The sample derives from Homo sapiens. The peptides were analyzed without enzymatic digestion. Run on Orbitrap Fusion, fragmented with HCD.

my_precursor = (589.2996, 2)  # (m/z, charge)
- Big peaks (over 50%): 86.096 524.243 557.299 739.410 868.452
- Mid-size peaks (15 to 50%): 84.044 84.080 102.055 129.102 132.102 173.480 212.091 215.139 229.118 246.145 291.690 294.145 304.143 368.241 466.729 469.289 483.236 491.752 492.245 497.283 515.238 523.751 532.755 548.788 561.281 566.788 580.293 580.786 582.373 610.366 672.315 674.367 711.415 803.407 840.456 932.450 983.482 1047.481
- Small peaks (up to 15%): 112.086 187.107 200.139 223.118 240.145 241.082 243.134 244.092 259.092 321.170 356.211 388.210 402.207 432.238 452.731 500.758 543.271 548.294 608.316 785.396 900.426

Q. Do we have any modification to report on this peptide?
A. Yes: oxidation on M2.

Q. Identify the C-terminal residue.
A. Leucine or isoleucine (L/I)

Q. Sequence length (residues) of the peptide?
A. 9 residues in total.

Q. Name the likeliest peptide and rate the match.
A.
  RM[Oxidation]KELEENL (confidence 99%)

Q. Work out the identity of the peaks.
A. 84.044: Imm-E-H2O; 84.080: Imm-K-NH3; 86.096: Imm-L/I; 102.055: Imm-E; 112.086: Imm-R-NH3; 132.102: y1; 229.118: y2-NH3; 240.145: b2-CH4SO; 246.145: y2; 304.143: b2; 368.241: b3-CH4SO; 402.207: b6++; 432.238: b3; 466.729: b7++; 497.283: b4-CH4SO; 515.238: b8-NH3++; 523.751: b8++; 543.271: b4-H2O; 557.299: p-CH4SO++; 561.281: b4; 580.293: p-H2O++; 580.786: p-NH3++; 610.366: b5-CH4SO; 674.367: b5; 739.410: b6-CH4SO; 785.396: b6-H2O; 803.407: b6; 868.452: b7-CH4SO; 932.450: b7

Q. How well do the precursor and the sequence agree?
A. That is an error of +3.2 ppm, since the calculated m/z is 589.2977.

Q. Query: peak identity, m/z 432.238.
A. m/z 432.238 is b3: the first 3 residues (RMK), charge 1+.

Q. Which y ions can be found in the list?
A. y1 and y2.